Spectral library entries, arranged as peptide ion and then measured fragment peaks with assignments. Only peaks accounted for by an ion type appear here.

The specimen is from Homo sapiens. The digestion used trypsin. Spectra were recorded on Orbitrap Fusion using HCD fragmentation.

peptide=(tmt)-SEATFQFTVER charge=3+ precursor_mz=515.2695
120.080 : 100.0 = Imm-F
158.093 : 2.4 = y1-NH3
173.128 : 2.8 = internal-TV-CO
175.119 : 21.9 = y1
201.123 : 3.1 = internal-TV
221.128 : 5.8 = internal-TF-CO
229.119 : 2.1 = internal-VE
230.170 : 9.7 = cleaved tag
231.113 : 4.2 = internal-TF-H2O
249.124 : 3.0 = internal-TF
276.133 : 5.6 = internal-FQ
287.135 : 2.6 = y2-NH3
304.161 : 6.5 = y2
317.202 : 3.9 = b1
381.201 : 2.6 = y6-H2O++
386.206 : 2.4 = y3-NH3
403.230 : 7.4 = y3
418.248 : 4.3 = a2
446.243 : 19.4 = b2
486.265 : 2.8 = y4-H2O
489.288 : 4.0 = a3
504.274 : 17.0 = y4
517.281 : 23.7 = b3
590.333 : 10.4 = a4
600.315 : 17.9 = b4-H2O
618.328 : 33.5 = b4
633.335 : 2.7 = y5-H2O
651.344 : 20.2 = y5
737.405 : 2.6 = a5
747.391 : 2.3 = b5-H2O
761.392 : 1.9 = y6-H2O
762.379 : 11.7 = y6-NH3
765.396 : 3.6 = b5
779.401 : 8.1 = y6
893.452 : 2.7 = b6
Match probability: 99%

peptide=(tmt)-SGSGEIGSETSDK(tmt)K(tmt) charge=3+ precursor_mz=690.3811
230.170 : 100.0 = cleaved tag
289.207 : 5.7 = a1
317.202 : 10.8 = b1
367.270 : 47.1 = y2++
376.275 : 22.6 = y1
461.251 : 5.9 = b3
468.297 : 7.0 = y4++
518.275 : 5.7 = b4
518.822 : 16.7 = y5++
619.326 : 9.3 = a5
626.858 : 5.2 = y7++
647.318 : 40.3 = b5
655.373 : 11.3 = y8++
684.379 : 11.3 = p-H2O+++
711.910 : 7.0 = y9++
712.411 : 9.0 = y9++ 13C
733.545 : 9.3 = y2
760.397 : 9.9 = b6
817.429 : 9.4 = b7
876.971 : 11.0 = y13++
904.455 : 6.4 = b8
935.584 : 6.8 = y4
1033.493 : 7.1 = b9
1036.630 : 7.7 = y5
1309.735 : 13.5 = y8
1336.611 : 22.0 = b12
Match probability: 99%

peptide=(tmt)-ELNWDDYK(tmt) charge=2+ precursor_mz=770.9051
230.170 : 100.0 = cleaved tag
331.217 : 33.7 = a1
359.211 : 66.2 = b1
376.275 : 27.8 = y1
444.302 : 14.1 = a2
472.294 : 23.5 = b2
539.338 : 73.6 = y2
558.340 : 8.5 = a3
586.339 : 32.6 = b3
654.369 : 29.3 = y3
887.434 : 24.8 = b5
955.479 : 8.8 = y5
1002.470 : 39.8 = b6
1069.517 : 18.4 = y6
1182.600 : 12.0 = y7
Match probability: 99%

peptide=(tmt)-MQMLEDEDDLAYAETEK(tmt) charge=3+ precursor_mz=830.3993
136.075 : 63.9 = Imm-Y
173.091 : 3.8 = internal-AE-CO
201.087 : 7.8 = internal-AE
207.112 : 26.1 = internal-AY-CO
217.082 : 9.8 = internal-ED-CO
227.066 : 11.5 = internal-ED-H2O
230.169 : 56.6 = cleaved tag
235.107 : 20.0 = internal-AY
245.076 : 30.2 = internal-ED
342.093 : 9.0 = internal-DED-H2O
360.104 : 13.0 = internal-DED
361.209 : 13.5 = b1
364.149 : 5.3 = internal-YAE
376.275 : 66.7 = y1
475.129 : 15.0 = internal-DEDD
489.269 : 31.6 = b2
505.317 : 46.1 = y2
588.350 : 4.9 = y3-H2O
592.310 : 7.5 = a3
606.364 : 60.8 = y3
620.308 : 57.2 = b3
715.377 : 3.6 = b4-H2O
717.391 : 22.4 = y4-H2O
733.391 : 59.4 = b4
735.407 : 63.8 = y4
788.432 : 7.6 = y5-H2O
806.445 : 53.5 = y5
834.444 : 6.6 = a5
862.435 : 69.9 = b5
951.494 : 7.2 = y6-H2O
952.476 : 3.8 = y6-NH3
969.504 : 38.6 = y6
977.460 : 39.5 = b6
1040.547 : 14.9 = y7
1106.504 : 7.6 = b7
1221.531 : 9.2 = b8
1318.533 : 6.2 = b9-H2O
1336.557 : 100.0 = b9
1449.630 : 10.3 = b10
1520.670 : 7.9 = b11
Match probability: 99%